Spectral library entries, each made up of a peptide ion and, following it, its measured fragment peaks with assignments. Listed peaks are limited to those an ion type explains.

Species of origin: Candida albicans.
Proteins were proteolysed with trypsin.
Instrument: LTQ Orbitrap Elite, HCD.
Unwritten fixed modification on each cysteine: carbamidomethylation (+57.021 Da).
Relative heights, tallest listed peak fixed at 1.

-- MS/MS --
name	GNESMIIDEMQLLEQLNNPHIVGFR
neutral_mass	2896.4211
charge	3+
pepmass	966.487
Product m/z  rel. int.  Ion
101.072  0.20  imm Q
102.056  0.15  imm E
104.054  0.25  imm M
110.072  0.18  imm H
120.082  0.74  imm F
155.046  0.32  b2-NH3
172.073  0.79  b2
175.120  0.58  y1
199.073  0.16  int ES-H2O
199.182  0.20  int II-CO
217.083  0.20  int ES
219.081  0.17  int SM
227.177  0.16  int II
244.095  0.24  int NE
245.078  0.29  int DE
260.108  0.21  int MQ
284.088  0.22  b3-NH3
301.116  0.29  b3
358.161  0.26  int IDE
371.126  0.27  b4-NH3
376.120  0.16  int DEM
379.211  0.73  y3
388.150  0.15  b4
478.280  0.69  y4
501.174  0.21  b5-H2O
502.165  0.19  b5-NH3
504.178  0.21  int DEMQ
519.187  0.20  b5
591.365  0.27  y5
614.264  0.17  b6-H2O
825.478  1.00  y7
939.521  0.35  y8
1053.565  0.56  y9
1077.054  0.17  y18 2+
1166.644  0.36  y10
1294.713  0.39  y11
1423.749  0.53  y12
1536.843  0.43  y13
1649.918  0.17  y14
Reliability: very strong, 99%

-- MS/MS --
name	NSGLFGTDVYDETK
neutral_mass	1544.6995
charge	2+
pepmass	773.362
Product m/z  rel. int.  Ion
102.056  0.08  imm E
120.082  0.37  imm F
129.103  0.40  y1-H2O
130.087  0.19  y1-NH3
136.076  0.22  imm Y
147.114  0.30  y1
174.088  0.17  a2
184.073  0.16  b2-H2O
185.057  0.12  b2-NH3
202.083  1.00  b2
241.095  0.11  b3-H2O
242.078  0.09  b3-NH3
248.161  0.14  y2
258.146  0.19  int SGL
259.105  0.73  b3
344.194  0.14  a4
359.195  0.08  y3-H2O
372.190  0.16  b4
377.204  0.09  y3
492.234  0.17  y4
655.297  0.22  y5
754.368  0.10  y6
869.393  0.10  y7
970.437  0.09  y8
1027.462  0.40  y9
1174.530  0.34  y10
Reliability: very strong, 99%